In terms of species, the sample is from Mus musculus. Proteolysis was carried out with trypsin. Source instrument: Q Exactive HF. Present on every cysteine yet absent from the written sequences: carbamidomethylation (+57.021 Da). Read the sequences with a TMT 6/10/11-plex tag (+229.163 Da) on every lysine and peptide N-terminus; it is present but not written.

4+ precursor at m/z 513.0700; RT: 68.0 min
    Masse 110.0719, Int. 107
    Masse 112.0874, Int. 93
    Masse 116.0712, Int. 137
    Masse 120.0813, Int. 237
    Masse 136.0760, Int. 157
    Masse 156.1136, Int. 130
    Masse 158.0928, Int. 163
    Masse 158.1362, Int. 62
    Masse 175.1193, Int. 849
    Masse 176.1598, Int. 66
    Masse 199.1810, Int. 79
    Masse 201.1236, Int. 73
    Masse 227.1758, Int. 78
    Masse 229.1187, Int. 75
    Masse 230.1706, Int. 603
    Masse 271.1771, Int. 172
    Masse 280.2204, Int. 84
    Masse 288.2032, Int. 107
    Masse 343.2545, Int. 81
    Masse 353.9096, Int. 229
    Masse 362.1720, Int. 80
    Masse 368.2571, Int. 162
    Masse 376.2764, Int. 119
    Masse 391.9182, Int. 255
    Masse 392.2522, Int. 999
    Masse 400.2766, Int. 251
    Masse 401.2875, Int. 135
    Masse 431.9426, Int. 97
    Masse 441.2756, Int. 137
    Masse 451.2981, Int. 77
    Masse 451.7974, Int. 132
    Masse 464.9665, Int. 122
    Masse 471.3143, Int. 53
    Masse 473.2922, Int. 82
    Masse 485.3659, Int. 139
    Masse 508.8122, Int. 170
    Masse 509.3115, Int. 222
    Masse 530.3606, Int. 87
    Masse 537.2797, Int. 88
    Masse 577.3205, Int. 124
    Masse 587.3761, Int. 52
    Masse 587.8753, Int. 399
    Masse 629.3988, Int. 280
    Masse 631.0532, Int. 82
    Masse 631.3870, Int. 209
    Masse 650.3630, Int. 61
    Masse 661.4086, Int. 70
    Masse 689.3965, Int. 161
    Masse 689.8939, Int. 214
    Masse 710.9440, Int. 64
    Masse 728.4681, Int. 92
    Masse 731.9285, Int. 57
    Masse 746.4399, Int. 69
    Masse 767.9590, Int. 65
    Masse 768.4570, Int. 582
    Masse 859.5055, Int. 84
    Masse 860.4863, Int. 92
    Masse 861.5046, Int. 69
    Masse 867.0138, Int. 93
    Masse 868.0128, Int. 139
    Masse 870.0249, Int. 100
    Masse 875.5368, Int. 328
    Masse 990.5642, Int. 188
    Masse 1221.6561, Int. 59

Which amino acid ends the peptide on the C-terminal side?
That is arginine (R).

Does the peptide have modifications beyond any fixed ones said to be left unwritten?
No, none to report.

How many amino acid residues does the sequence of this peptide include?
It contains 11 residues.

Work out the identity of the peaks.
175.1193 → y1
288.2032 → y2
401.2875 → y3
629.3988 → y5
728.4681 → y6
875.5368 → y7
990.5642 → y8
731.9285 → y10^2
530.3606 → b3^2
353.9096 → b3^3
587.8753 → b4^2
392.2522 → b4^3
661.4086 → b5^2
441.2756 → b5^3
710.9440 → b6^2
768.4570 → b7^2
158.0928 → y1-NH3
271.1771 → y2-NH3
508.8122 → precursor-NH3^4
199.1810 → int LL-CO
201.1236 → int DL-CO
227.1758 → int LL
229.1187 → int DL
362.1720 → int DFV
473.2922 → int KD
112.0874 → imm R-NH3
120.0813 → imm F
230.1706 → whole tag

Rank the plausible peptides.
KKDDFVDLLLR [90%]

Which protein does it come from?
Serine/threonine-protein phosphatase 6 regulatory subunit 1 (Ppp6r1, Q7TSI3), residues 145 to 155.